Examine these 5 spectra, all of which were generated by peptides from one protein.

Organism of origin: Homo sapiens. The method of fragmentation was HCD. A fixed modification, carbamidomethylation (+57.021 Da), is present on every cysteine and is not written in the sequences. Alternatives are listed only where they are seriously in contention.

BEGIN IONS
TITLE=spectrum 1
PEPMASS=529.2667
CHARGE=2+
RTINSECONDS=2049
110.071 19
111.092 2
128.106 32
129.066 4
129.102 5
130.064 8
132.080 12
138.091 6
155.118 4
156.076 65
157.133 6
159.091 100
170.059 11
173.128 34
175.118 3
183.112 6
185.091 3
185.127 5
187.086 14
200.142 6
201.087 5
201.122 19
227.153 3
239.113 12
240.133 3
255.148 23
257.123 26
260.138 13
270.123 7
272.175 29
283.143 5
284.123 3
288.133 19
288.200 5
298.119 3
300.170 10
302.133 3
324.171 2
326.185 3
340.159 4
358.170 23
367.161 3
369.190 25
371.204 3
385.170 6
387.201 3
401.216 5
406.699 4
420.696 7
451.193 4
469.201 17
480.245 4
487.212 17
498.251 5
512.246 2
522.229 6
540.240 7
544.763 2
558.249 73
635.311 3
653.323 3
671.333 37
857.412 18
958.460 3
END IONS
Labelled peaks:
mz,ion
156.08,y1 +H
257.12,y2 +T
358.17,y3 +T
487.21,y4 +E
558.25,y5 +A
671.33,y6 +L
857.41,y7 +W
958.46,y8 +T
201.12,b2 +VT
387.20,b3 +W
239.11,y2-18
340.16,y3-18
469.20,y4-18
540.24,y5-18
653.32,y6-18
183.11,b2-18
369.19,b3-18
173.13,a2
157.13,internal-LA-28
185.13,internal-LA
201.09,internal-AE
260.14,internal-TW-28
270.12,internal-TW-18
272.18,internal-WL-28
284.12,internal-AET-18
288.13,internal-TW
300.17,internal-WL
302.13,internal-AET
371.20,internal-WLA
401.22,internal-TWL
110.07,H immonium
159.09,W immonium
Candidate peptides:
#1 VTWLAETTH, probability 99%

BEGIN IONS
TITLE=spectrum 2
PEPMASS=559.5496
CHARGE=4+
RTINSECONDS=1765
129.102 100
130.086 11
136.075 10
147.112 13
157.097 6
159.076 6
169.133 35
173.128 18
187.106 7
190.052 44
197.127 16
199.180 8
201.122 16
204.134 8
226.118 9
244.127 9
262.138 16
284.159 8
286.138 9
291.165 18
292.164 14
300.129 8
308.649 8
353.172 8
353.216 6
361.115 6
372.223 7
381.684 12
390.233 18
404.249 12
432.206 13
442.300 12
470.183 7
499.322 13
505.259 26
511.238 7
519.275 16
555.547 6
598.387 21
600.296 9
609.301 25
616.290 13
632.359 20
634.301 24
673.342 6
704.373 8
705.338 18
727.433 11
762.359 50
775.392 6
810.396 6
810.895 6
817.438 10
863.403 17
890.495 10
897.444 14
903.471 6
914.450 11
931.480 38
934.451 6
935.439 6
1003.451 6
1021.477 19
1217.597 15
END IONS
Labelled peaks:
mz,ion
147.11,y1 +K
262.14,y2 +D
390.23,y3 +K
505.26,y4 +D
634.30,y5 +E
705.34,y6 +A
353.17,y6^2+
762.36,y7 +G
381.68,y7^2+
863.40,y8 +T
432.21,y8^2+
934.45,y9 +A
1021.48,y10 +S
511.24,y10^2+
1217.60,y12 +PV
609.30,y12^2+
673.34,y13^2+ +K
897.44,y17^2+
442.30,b4
499.32,b5 +G
598.39,b6 +V
727.43,b7 +E
890.50,b8 +Y
129.10,y1-18
130.09,y1-17
244.13,y2-18
372.22,y3-18
187.11,y3-17^2+
616.29,y5-18
308.65,y5-18^2+
600.30,y12-18^2+
810.40,y15-18^2+
810.90,y15-17^2+
157.10,internal-GV
159.08,internal-SA
169.13,internal-PV-28
173.13,internal-SL-28
197.13,internal-PV
201.12,internal-SL
284.16,internal-PVS
286.14,internal-GVE
292.16,internal-YK
136.08,Y immonium
Candidate peptides:
#1 KSLIGVEYKPVSATGAEDKDK, probability 99%

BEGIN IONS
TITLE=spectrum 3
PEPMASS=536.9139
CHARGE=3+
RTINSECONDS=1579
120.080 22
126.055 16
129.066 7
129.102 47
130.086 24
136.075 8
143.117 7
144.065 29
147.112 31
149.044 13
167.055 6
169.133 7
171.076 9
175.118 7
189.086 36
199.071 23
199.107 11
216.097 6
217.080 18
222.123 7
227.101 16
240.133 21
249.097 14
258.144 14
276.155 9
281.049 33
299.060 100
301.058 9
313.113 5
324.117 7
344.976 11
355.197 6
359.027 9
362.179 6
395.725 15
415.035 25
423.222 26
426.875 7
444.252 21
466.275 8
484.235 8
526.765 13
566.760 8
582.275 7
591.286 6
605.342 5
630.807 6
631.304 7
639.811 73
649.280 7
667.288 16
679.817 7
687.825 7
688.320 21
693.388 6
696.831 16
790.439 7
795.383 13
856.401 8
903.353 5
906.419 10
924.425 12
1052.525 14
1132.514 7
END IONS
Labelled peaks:
mz,ion
147.11,y1 +K
276.16,y2 +E
423.22,y3 +F
667.29,y5 +ED
795.38,y6 +K
924.43,y7 +E
1052.53,y8 +K
526.77,y8^2+
591.29,y9^2+ +E
639.81,y10^2+ +P
426.88,y10^3+
696.83,y11^2+ +N
217.08,b2 +DT
129.10,y1-18
130.09,y1-17
258.14,y2-18
649.28,y5-18
906.42,y7-18
582.28,y9-18^2+
630.81,y10-18^2+
631.30,y10-17^2+
687.83,y11-18^2+
688.32,y11-17^2+
199.07,b2-18
313.11,b3-18
189.09,a2
199.11,internal-PE-28
216.10,internal-TN
227.10,internal-PE
355.20,internal-PEK
484.24,internal-PEKE
120.08,F immonium
Candidate peptides:
#1 DTNPEKEKEDFEK, probability 99%

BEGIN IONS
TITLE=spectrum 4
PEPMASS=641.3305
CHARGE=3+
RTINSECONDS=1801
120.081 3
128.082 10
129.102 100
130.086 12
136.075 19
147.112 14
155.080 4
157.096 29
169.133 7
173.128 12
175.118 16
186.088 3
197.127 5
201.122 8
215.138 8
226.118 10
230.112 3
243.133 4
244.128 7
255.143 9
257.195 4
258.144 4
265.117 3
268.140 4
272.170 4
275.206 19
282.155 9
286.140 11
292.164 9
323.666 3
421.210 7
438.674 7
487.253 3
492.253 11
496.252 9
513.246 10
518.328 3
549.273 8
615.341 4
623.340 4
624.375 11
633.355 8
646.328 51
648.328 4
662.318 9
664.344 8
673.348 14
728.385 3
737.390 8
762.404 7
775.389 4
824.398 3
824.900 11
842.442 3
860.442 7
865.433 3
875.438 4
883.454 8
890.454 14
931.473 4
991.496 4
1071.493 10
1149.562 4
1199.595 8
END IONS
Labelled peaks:
mz,ion
147.11,y1 +K
275.21,y2 +K
518.33,y4 +KD
633.36,y5 +D
762.40,y6 +E
890.45,y8 +GA
991.50,y9 +T
496.25,y9^2+
1149.56,y11 +SA
673.35,y13^2+ +PV
737.39,y14^2+ +K
883.45,y16^2+ +EY
157.10,b2 +GV
286.14,b3 +E
860.44,b8
931.47,b9 +A
824.40,b16^2+
130.09,y1-17
257.20,y2-18
615.34,y5-18
487.25,y9-18^2+
664.34,y13-18^2+
728.39,y14-18^2+
842.44,b8-18
129.10,a2
258.14,a3
169.13,internal-PV-28
197.13,internal-PV
230.11,internal-ATG
244.13,internal-DK
292.16,internal-YK
421.21,internal-EYK
136.08,Y immonium
Candidate peptides:
#1 GVEYKPVSATGAEDKDKK, probability 99%

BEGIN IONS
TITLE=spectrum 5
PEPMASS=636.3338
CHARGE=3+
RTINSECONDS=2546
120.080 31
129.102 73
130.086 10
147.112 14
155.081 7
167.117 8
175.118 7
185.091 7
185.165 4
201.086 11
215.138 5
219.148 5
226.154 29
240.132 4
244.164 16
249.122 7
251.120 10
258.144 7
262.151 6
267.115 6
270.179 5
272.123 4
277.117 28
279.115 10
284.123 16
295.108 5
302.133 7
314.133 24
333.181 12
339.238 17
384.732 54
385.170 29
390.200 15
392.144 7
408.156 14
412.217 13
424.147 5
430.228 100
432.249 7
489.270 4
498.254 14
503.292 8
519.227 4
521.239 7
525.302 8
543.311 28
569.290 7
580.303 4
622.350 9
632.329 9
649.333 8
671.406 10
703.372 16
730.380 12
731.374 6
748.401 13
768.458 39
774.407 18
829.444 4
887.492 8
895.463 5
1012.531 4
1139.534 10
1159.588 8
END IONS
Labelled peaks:
mz,ion
147.11,y1 +K
333.18,y3 +GE
430.23,y4 +P
543.31,y5 +I
671.41,y6 +K
768.46,y7 +P
384.73,y7^2+
1012.53,y9 +ED
1159.59,y10 +F
580.30,y10^2+
649.33,b5
748.40,b6 +V
895.46,b7 +F
1139.53,b9 +ED
129.10,y1-18
130.09,y1-17
258.14,y2-18
412.22,y4-18
525.30,y5-18
498.25,y9-17^2+
519.23,b4-17
731.37,b6-17
730.38,b12-18^2+
155.08,internal-PG
226.15,internal-PK
249.12,internal-FE-28
251.12,internal-MF-28
277.12,internal-FE
279.12,internal-MF
284.12,internal-PGE
339.24,internal-PKI
390.20,internal-FEI
392.14,internal-FED
408.16,internal-MFE
489.27,internal-FEIV
521.24,internal-MFEI
622.35,internal-PKIPGE
120.08,F immonium
Candidate peptides:
#1 KMFEIVFEDPKIPGEK, probability 99%

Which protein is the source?
Bifunctional glutamate/proline--tRNA ligase (EPRS1, P07814).